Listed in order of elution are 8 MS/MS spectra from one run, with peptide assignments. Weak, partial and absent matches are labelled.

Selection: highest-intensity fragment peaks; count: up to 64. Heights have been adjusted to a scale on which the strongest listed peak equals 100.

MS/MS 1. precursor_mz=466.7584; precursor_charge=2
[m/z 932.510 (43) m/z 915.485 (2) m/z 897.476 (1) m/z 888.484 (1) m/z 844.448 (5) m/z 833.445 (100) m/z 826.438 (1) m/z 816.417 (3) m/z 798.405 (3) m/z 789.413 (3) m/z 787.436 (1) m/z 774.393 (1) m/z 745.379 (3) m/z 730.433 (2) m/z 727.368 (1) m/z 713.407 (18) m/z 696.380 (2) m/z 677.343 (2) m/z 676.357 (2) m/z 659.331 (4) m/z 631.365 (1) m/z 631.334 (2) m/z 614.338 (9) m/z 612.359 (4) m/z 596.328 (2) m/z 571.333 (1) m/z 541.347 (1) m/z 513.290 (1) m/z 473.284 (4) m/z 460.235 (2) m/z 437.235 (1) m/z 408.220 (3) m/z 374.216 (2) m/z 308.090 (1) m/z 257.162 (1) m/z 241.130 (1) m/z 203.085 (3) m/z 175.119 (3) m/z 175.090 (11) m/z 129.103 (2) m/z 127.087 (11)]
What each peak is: y4 at 473.284 | y6 +TR at 730.433 | b2 +AM at 203.085 | b4 +TR at 460.235 | b6 +AQ at 659.331 | b7^2 +R at 408.220 | y2-NH3 at 257.162 | y5-NH3 at 612.359 | y6-NH3 at 713.407 | y7-NH3 at 844.448 | b7-NH3 at 798.405 | a2 at 175.090 | a6 at 631.334 | precursor at 932.510
Interpretation: AMTRAQRV, 0.85; else none of these, 0.15

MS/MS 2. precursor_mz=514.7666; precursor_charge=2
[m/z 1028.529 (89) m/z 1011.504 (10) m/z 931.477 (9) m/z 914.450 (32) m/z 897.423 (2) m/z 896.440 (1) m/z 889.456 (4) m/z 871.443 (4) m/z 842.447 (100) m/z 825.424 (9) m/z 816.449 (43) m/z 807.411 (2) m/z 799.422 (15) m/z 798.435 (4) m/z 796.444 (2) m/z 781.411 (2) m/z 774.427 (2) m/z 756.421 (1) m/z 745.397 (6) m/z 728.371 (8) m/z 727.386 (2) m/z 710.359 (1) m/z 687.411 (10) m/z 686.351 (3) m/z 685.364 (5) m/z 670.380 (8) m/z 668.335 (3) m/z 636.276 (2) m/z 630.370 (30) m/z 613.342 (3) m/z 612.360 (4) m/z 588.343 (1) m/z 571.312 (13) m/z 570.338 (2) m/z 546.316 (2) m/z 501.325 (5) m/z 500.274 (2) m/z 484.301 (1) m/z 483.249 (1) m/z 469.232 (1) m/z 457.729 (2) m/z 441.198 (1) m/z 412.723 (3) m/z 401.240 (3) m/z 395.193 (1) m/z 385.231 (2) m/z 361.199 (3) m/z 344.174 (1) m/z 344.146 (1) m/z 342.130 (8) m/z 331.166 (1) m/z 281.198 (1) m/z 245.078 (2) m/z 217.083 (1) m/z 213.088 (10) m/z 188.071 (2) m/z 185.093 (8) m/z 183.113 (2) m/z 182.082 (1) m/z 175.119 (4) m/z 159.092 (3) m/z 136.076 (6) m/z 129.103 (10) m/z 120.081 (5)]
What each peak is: y2 +RW at 361.199 | y4 +AR at 588.343 | y5 +V at 687.411 | y6 +E at 816.449 | y7 +D at 931.477 | b2 +PD at 213.088 | b3 +E at 342.130 | b4 +V at 441.198 | b6 +AR at 668.335 | b7^2 +R at 412.723 | y2-NH3 at 344.174 | y3-NH3 at 500.274 | y4-NH3 at 571.312 | y5-NH3 at 670.380 | y6-H2O at 798.435 | y6-NH3 at 799.422 | y7-NH3 at 914.450 | y7-NH3^2 at 457.729 | b7-NH3 at 807.411 | a2 at 185.093 | precursor at 1028.529 | internal-DEV at 344.146 | immonium W at 159.092
Interpretation: PDEVARRW, 0.98

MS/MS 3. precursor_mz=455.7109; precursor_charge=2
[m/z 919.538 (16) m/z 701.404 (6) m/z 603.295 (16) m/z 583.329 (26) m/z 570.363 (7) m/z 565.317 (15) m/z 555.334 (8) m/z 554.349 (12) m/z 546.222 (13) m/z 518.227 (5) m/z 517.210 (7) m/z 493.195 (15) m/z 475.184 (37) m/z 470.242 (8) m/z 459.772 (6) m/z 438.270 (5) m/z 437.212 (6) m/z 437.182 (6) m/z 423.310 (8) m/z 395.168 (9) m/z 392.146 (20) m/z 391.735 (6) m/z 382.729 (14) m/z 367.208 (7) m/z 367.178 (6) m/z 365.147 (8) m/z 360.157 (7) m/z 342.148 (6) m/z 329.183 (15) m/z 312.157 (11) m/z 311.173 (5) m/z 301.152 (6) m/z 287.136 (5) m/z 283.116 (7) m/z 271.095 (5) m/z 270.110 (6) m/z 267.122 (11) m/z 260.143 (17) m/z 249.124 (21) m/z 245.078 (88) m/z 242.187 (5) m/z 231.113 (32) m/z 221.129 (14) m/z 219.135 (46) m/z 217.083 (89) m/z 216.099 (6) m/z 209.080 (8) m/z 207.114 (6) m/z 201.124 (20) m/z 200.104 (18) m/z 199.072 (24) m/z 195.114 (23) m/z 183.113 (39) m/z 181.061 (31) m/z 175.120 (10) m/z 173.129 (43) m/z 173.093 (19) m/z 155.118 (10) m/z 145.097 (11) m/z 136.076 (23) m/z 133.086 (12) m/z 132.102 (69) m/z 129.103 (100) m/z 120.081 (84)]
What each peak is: y1 +I at 132.102 | y2 +S at 219.135 | b2 +DE at 245.078 | b3 +F at 392.146 | b4 +T at 493.195 | y2-H2O at 201.124 | y3-H2O at 329.183 | b4-H2O at 475.184 | b5-H2O at 546.222 | a2 at 217.083 | internal-AQS at 287.136 | internal-TAQ at 301.152 | immonium F at 120.081
Interpretation: DEFTAQSI, 0.90

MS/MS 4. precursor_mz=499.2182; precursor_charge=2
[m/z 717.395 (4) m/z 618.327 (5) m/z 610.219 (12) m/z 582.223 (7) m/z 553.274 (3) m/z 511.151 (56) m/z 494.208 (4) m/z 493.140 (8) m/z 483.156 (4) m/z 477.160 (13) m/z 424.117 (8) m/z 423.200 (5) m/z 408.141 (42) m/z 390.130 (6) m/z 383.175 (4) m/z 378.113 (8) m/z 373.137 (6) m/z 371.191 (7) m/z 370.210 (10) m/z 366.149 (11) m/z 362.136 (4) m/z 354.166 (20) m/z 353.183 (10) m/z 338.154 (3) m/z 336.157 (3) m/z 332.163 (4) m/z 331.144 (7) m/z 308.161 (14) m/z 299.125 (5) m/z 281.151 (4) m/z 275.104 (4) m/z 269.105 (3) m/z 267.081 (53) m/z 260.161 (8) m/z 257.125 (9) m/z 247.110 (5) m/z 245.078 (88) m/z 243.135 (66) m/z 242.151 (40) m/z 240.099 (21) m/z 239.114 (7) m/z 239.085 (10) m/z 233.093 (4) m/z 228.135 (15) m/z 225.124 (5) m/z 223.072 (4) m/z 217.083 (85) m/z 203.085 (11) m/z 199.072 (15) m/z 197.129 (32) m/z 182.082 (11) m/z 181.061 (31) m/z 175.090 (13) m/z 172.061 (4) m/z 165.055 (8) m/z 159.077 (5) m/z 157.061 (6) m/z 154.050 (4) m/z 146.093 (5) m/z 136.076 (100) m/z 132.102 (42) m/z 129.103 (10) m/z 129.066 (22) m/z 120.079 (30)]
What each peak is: y1 +L at 132.102 | y2 +Q at 260.161 | b2 +DE at 245.078 | b3 +Y at 408.141 | b4 +C at 511.151 | b5 +V at 610.219 | y2-H2O at 242.151 | y2-NH3 at 243.135 | y3-H2O at 370.210 | y3-NH3 at 371.191 | b3-H2O at 390.130 | b4-H2O at 493.140 | a2 at 217.083 | a4 at 483.156 | a5 at 582.223 | internal-CV-CO at 175.090 | internal-CV at 203.085 | internal-VQ at 228.135 | internal-YC-CO at 239.085 | internal-QQ at 257.125 | internal-YC at 267.081 | internal-CVQ at 331.144 | internal-YCV at 366.149 | internal-YCVQ at 494.208 | immonium Y at 136.076
Interpretation: DEYCVQQL, 0.95

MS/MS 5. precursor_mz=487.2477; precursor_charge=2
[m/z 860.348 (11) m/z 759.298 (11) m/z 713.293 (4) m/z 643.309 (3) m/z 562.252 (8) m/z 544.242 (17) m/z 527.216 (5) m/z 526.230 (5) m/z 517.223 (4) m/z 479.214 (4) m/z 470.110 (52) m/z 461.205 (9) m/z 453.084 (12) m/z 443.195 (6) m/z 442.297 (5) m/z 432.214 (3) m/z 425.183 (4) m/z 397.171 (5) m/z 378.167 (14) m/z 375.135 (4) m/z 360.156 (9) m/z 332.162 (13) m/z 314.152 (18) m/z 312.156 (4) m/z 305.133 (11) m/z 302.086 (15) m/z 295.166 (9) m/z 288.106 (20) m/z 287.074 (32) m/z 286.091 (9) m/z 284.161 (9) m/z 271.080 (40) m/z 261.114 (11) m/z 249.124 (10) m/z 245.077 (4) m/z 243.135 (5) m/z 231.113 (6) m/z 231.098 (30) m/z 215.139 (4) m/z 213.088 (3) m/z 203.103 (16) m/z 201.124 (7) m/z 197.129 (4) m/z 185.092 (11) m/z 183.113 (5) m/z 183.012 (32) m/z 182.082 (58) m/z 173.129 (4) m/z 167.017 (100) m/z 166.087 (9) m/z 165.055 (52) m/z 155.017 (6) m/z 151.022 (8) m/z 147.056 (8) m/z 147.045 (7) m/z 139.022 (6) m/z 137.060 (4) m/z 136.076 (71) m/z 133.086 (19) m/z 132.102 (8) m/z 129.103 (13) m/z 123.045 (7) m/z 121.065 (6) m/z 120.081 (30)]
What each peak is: y1 +Y at 182.082 | y2 +L at 295.166 | b2 +TE at 231.098 | b3 +F at 378.167 | b4 +T at 479.214 | b2-H2O at 213.088 | b3-H2O at 360.156 | b4-H2O at 461.205 | b5-H2O at 562.252 | a2 at 203.103 | immonium F at 120.081 | immonium Y at 136.076
Interpretation: TEFTTVLY, 0.90

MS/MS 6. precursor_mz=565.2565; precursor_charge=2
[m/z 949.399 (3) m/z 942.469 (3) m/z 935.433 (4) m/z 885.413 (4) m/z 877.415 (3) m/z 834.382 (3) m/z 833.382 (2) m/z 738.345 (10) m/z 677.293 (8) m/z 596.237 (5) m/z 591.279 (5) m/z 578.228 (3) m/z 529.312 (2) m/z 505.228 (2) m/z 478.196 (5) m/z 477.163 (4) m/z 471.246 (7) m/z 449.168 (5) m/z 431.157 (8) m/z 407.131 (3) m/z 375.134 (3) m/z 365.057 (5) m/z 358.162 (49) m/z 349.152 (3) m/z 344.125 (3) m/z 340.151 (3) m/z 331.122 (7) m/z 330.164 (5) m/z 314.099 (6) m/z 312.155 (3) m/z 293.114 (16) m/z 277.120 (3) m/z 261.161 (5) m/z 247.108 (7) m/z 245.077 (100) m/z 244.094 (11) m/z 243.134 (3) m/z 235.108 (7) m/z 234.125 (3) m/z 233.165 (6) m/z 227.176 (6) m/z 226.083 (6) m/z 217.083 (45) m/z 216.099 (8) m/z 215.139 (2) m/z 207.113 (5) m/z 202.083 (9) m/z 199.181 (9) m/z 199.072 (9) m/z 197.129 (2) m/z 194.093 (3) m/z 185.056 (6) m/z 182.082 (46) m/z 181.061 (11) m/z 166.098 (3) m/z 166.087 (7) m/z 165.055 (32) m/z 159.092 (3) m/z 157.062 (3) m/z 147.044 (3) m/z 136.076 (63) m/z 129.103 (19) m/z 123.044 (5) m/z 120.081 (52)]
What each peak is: y1 +Y at 182.082 | b2 +DE at 245.077 | b3 +L at 358.162 | b4 +I at 471.246 | y2-H2O at 293.114 | b3-H2O at 340.151 | a2 at 217.083 | a3 at 330.164 | internal-LI-CO at 199.181 | internal-SN at 202.083 | internal-FS-CO at 207.113 | internal-EL-CO at 215.139 | internal-NE-CO at 216.099 | internal-NE-H2O at 226.083 | internal-LI at 227.176 | internal-IF-CO at 233.165 | internal-FS at 235.108 | internal-EL at 243.134 | internal-NE at 244.094 | internal-IF at 261.161 | internal-SNE at 331.122 | internal-FSN at 349.152 | internal-FSNE at 478.196 | immonium F at 120.081 | immonium Y at 136.076
Interpretation: DELIFSNEY, 0.70; else none of these, 0.30

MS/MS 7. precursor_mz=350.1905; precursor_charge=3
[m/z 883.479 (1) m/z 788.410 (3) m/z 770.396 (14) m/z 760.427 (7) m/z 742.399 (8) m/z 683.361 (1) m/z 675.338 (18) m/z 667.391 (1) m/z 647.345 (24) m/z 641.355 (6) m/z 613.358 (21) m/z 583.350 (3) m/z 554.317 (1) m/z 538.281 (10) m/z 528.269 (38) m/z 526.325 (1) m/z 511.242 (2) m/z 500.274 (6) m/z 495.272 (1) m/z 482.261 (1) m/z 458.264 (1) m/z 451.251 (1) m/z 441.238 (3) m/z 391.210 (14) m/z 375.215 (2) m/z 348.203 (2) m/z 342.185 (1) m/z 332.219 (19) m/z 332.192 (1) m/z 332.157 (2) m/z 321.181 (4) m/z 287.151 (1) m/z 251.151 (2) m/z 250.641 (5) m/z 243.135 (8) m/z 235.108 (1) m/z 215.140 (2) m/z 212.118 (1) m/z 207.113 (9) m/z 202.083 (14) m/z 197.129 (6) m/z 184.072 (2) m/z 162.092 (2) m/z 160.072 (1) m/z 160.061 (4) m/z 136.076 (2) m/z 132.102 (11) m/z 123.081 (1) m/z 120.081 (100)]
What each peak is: no ion series assigned
Interpretation: no peptide assigned

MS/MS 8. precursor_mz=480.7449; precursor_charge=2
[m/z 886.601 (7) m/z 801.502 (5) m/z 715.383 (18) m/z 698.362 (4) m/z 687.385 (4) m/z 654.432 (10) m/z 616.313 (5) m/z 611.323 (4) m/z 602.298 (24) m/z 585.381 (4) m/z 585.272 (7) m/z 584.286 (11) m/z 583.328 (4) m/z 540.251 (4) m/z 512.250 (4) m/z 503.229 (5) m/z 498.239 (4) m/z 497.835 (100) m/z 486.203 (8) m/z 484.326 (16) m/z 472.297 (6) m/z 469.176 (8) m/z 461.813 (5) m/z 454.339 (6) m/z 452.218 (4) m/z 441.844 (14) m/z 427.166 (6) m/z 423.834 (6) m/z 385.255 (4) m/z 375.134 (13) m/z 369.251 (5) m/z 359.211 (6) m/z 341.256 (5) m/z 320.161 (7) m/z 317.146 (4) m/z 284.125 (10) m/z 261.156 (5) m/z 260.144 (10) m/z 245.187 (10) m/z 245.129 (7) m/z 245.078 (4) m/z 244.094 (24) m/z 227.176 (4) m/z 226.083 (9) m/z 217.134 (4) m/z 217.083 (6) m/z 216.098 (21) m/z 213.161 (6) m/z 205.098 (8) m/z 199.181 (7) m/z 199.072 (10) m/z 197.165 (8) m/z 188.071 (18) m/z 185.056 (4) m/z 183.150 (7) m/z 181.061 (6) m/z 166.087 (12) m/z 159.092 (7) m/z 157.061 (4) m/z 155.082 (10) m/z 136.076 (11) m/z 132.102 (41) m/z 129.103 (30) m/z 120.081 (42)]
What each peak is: no ion series assigned
Interpretation: unidentified

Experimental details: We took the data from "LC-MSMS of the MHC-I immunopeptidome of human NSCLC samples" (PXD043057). The origin of the sample is Homo sapiens. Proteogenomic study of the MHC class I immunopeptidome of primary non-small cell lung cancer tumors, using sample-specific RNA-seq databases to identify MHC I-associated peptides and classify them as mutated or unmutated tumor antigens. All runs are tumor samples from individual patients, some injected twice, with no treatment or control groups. Sample conditions: material: lung tumor tissue; clinical group: non-small cell lung carcinoma; extract: MHC class I immunoprecipitation (W6/32), eluted peptides. Sample preparation did not include digestion with a protease. The peptides were measured on orbitrap.